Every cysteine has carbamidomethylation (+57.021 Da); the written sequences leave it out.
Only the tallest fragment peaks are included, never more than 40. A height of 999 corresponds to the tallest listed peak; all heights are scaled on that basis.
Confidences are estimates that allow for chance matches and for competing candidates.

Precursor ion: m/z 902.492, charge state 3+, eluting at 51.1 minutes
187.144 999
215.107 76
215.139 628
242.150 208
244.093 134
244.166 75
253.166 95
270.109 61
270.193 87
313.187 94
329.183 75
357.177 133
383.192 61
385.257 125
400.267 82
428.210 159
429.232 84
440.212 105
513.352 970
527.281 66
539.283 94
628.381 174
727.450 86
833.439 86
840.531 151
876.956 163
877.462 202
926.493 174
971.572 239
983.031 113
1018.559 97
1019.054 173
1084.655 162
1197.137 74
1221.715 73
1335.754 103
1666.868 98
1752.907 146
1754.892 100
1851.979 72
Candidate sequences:
* TLVDAGLAIVSGGTDNHLMLVDLRPK (near certain)
PTMs: none
Theoretical neutral mass: 2704.4582 Da
Share of listed intensity explained: 84%
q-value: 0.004
Source protein: Serine hydroxymethyltransferase (glyA, A0A3G8M4P7)
Residues: 303-328
Observed mass: 2704.454 Da
Ions assigned:
187.14 a2
215.14 b2
242.15 int AGL
244.09 int DAG
244.17 y2
270.19 int LR
313.19 int AGLA
357.18 int DAGL
400.27 y3
429.23 b4
513.35 y4
539.28 b6-H2O
628.38 y5
727.45 y6
833.44 y15^2
840.53 y7
876.96 y16^2
877.46 y16^2 13C
926.49 y17^2
971.57 y8
983.03 y18^2
1018.56 y19^2
1019.05 y19^2 13C
1084.66 y9
1221.72 y10
1335.75 y11
1752.91 y16
1851.98 y17

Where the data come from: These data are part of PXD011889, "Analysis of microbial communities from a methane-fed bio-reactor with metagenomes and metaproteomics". Sample details: organism: bioreactor microbial community (Methylocystis, Pseudoxanthomonas, Meiothermus); treatment: methane with selenate as electron acceptor. The peptides result from digestion with trypsin. Spectra were acquired by HCD fragmentation; the instrument was Q Exactive Plus.